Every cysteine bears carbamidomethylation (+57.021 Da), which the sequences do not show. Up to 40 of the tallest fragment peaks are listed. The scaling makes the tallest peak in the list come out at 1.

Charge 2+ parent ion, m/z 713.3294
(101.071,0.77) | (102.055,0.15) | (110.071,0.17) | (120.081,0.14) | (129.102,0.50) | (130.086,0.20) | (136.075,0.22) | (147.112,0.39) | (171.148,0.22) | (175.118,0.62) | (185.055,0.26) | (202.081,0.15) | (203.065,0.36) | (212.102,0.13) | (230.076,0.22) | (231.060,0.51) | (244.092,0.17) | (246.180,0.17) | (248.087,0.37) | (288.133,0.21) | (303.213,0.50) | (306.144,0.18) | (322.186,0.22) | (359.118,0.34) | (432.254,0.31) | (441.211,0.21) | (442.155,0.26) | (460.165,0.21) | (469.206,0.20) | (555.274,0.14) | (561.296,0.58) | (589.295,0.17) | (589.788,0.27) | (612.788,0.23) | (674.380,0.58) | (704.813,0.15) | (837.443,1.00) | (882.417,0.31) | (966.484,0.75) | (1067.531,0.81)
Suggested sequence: DDQTEYIEEKR
Reliability: 0.99
Modified residues: none
Matched intensity: 65%
Neutral mass: 1424.644 Da
Residues the ladder does not order: none
Explained peaks: 175.118 = y(1), 303.213 = y(2), 432.254 = y(3), 561.296 = y(4), 674.380 = y(5), 837.443 = y(6), 966.484 = y(7), 1067.531 = y(8), 231.060 = b(2), 359.118 = b(3), 460.165 = b(4), 589.295 = y(9)-H2O^2+, 589.788 = y(9)-NH3^2+, 442.155 = b(4)-H2O, 203.065 = a(2), 704.813 = parent-NH3^2+, 244.092 = internal-DQ, 101.071 = Q immonium, 102.055 = E immonium, 136.075 = Y immonium

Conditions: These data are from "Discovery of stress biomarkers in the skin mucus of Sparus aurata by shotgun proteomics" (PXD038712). Sample species: Sparus aurata. Conditions of this sample: material: skin mucus; treatment: hypoxia. Protein digestion was performed with trypsin. MS/MS acquired on Q Exactive.